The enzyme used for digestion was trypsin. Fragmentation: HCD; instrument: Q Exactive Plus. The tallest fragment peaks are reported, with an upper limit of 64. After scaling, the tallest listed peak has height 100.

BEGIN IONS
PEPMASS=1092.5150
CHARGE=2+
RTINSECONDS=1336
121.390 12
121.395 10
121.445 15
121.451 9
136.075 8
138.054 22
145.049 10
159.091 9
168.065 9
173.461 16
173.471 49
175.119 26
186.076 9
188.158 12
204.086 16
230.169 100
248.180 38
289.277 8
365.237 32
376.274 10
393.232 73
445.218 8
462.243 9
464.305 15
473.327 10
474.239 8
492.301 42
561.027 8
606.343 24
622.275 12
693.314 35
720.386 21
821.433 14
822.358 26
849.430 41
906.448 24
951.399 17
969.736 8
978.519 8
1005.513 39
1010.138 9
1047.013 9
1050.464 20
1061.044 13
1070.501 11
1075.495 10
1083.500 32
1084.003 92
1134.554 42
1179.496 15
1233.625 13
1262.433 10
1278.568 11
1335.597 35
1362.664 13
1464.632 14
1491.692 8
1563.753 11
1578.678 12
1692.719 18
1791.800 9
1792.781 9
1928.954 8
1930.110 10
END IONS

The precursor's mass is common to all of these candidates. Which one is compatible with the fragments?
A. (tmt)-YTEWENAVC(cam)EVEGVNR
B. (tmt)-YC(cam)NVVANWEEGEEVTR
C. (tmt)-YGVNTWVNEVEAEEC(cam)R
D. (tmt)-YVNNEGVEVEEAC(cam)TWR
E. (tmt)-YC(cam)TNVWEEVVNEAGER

D ((tmt)-YVNNEGVEVEEAC(cam)TWR).

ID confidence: 99%
Peak labels: [(175.119, "y1"), (462.243, "y3"), (622.275, "y4"), (693.314, "y5"), (822.358, "y6"), (951.399, "y7"), (1050.464, "y8"), (1179.496, "y9"), (1278.568, "y10"), (1335.597, "y11"), (1464.632, "y12"), (1578.678, "y13"), (1692.719, "y14"), (1791.800, "y15"), (393.232, "b1"), (492.301, "b2"), (606.343, "b3"), (720.386, "b4"), (849.430, "b5"), (906.448, "b6"), (1005.513, "b7"), (1134.554, "b8"), (1233.625, "b9"), (1362.664, "b10"), (1491.692, "b11"), (445.218, "y3-NH3"), (365.237, "a1"), (464.305, "a2"), (821.433, "a5"), (1083.500, "precursor-H2O^2+"), (1084.003, "precursor-NH3^2+"), (136.075, "Imm-Y"), (159.091, "Imm-W"), (230.169, "intact tag")]